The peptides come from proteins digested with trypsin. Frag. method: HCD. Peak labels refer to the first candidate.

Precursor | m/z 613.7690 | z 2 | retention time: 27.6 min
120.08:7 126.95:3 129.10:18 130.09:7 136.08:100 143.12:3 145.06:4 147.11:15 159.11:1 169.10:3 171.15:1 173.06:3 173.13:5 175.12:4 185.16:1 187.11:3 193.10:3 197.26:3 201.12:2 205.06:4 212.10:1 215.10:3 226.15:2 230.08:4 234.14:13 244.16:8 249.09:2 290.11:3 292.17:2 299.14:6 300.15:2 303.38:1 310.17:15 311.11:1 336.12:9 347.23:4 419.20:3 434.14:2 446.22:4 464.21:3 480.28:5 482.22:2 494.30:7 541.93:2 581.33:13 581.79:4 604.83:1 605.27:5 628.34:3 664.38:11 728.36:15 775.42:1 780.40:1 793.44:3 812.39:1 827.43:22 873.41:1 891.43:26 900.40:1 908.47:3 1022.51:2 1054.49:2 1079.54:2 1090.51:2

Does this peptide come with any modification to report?
Yes, this peptide carries oxidation on M5.

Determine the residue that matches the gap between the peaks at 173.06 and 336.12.
Gap 163.06: tyrosine (Y), residue mass 163.06.

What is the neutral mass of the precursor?
First m/z − 1.00728, then × 2: 1225.523 Da.

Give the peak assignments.
147.11 y1, 310.17 y2, 480.28 y4, 581.33 y5, 728.36 y6, 891.43 y7, 446.22 y7^2+, 1054.49 y8, 173.06 b2, 336.12 b3, 129.10 y1-H2O, 130.09 y1-NH3, 292.17 y2-H2O, 827.43 y7-CH4SO, 873.41 y7-H2O, 145.06 a2, 249.09 internal M(+15.99)T, 311.11 internal YM(+15.99), 419.20 internal M(+15.99)TGI, 136.08 imm Y

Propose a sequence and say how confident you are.
DGYYM(+15.99)TGIYK (confidence 0.90)

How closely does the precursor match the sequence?
The deviation from the calculated m/z of 613.7735 is -7.4 ppm.

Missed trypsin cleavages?
It has none.

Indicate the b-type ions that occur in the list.
b2 and b3.

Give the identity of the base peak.
The ion imm Y accounts for m/z 136.08: the immonium ion of tyrosine.